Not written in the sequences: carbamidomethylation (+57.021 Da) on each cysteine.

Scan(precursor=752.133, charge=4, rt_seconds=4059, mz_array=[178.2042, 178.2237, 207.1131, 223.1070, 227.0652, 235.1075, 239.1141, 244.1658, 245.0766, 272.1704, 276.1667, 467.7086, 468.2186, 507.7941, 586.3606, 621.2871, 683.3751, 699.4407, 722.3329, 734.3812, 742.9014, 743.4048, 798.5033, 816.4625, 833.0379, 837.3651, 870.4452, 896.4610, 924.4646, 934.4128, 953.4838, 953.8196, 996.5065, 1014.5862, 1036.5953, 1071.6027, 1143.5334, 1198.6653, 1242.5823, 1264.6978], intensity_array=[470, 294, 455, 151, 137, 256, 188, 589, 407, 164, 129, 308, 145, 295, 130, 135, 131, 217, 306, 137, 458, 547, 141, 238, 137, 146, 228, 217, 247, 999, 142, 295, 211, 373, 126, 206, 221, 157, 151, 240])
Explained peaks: 244.1658 -> y2, 586.3606 -> y5, 699.4407 -> y6, 798.5033 -> y7, 1198.6653 -> y11, 924.4646 -> y25(3+), 953.4838 -> y26(3+), 235.1075 -> b2, 953.8196 -> b26(3+), 207.1131 -> a2
Best hit: FSYSSGHVHLSSENKFQNSAVLTIQPK (prob. 90%)
Intensity explained: 25%
Measured neutral mass: 3004.503 Da

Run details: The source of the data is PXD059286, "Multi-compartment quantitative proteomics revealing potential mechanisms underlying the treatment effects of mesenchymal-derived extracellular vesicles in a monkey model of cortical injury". This sample is of Macaca mulatta origin. Conditions of this sample: material: depleted plasma; health: cortical injury of primary motor cortex; time: 14 days after injury (before second infusion). The proteins had been digested by trypsin. The instrument in this experiment was Orbitrap Fusion Lumos; ions were fragmented by HCD.